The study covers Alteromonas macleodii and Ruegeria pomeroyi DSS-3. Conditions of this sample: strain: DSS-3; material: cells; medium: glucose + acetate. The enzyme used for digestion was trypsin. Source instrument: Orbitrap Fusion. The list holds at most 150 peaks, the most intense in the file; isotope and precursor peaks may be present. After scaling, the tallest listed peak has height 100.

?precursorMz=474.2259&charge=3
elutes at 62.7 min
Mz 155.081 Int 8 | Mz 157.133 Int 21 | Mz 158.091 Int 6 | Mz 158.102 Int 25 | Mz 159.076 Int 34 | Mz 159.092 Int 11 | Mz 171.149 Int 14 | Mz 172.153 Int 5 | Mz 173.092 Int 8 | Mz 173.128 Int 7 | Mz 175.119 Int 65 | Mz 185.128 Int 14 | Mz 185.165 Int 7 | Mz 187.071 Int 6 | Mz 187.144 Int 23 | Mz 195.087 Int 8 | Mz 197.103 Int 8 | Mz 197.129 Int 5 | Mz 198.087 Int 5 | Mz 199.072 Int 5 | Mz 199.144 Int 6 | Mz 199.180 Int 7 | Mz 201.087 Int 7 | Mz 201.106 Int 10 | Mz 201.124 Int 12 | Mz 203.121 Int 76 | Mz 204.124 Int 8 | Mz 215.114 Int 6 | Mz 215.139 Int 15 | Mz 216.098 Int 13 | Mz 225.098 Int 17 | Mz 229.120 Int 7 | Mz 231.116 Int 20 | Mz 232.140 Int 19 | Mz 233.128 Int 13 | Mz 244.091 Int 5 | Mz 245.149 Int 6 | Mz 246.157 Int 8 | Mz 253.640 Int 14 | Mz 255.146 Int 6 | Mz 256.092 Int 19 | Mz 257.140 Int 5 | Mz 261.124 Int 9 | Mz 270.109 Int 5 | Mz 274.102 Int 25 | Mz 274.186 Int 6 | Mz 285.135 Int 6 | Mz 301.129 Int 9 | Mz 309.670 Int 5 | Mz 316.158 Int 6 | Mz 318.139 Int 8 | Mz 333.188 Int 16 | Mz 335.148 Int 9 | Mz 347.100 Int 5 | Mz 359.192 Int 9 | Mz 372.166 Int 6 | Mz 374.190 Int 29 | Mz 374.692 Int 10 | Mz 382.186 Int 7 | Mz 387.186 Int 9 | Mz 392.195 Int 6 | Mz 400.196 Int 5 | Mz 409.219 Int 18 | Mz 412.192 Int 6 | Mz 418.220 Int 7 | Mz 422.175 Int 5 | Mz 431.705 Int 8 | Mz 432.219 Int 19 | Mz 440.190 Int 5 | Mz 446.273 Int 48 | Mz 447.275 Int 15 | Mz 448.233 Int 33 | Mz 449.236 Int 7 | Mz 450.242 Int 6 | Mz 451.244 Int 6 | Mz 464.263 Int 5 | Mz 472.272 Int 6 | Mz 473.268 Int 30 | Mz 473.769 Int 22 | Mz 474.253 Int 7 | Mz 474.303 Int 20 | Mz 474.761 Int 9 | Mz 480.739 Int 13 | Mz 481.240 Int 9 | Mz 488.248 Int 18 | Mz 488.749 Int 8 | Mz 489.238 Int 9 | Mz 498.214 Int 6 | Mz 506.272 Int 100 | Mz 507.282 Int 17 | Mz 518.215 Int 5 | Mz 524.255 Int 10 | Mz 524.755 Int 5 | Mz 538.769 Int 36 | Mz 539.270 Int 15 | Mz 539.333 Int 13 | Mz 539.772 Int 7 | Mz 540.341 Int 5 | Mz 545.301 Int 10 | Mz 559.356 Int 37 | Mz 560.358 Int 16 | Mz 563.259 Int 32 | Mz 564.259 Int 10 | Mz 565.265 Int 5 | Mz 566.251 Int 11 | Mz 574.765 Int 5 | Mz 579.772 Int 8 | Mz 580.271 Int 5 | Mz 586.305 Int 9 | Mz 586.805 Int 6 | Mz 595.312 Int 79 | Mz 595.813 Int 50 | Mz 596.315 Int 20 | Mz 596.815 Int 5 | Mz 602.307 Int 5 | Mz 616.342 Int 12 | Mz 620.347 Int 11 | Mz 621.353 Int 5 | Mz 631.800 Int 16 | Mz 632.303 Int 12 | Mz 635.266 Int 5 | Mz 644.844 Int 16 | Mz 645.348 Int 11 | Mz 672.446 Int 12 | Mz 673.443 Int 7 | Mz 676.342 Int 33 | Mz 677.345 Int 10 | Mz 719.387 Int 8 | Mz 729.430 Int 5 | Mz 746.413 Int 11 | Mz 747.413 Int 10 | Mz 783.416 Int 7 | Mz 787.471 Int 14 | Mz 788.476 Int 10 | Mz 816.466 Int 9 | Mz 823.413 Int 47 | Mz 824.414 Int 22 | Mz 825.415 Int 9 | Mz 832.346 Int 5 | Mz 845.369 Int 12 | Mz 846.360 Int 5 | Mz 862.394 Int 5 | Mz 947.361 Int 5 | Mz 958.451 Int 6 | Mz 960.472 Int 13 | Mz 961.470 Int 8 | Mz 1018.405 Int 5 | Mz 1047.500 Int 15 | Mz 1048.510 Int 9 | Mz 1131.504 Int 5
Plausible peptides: {"SASQSHFIDLC(cam)R": 0.99}
Formula: C59H93N19O20S; Mass error: -0.4 ppm; Bond coverage: 9 of 11; Species: Ruegeria pomeroyi; Neutral mass: 1419.656 Da; Residues whose order the peaks leave open: S1-A2, S3-Q4
Ion assignments:
- y1, 175.119
- y6, 823.413
- b2, 159.076
- y3, 448.233
- y5, 676.342
- y4, 563.259
- y6 13C, 824.414
- y10++, 631.800
- y8, 1047.500
- y7, 960.472
- y7++, 480.739
- y10++ 13C, 632.303
- y5 13C, 677.345
- y4 13C, 564.259
- y8++, 524.255
- y8 13C, 1048.510
- y2, 335.148
- y6 13C2, 825.415
- y7++ 13C, 481.240
- y9-NH3++, 579.772
- y7 13C, 961.470
- y3 13C, 449.236
- internal SHF, 372.166
- y1-NH3, 158.091
- internal SQSH, 440.190
- y4 13C2, 565.265
- y8++ 13C, 524.755
- y9-NH3++ 13C, 580.271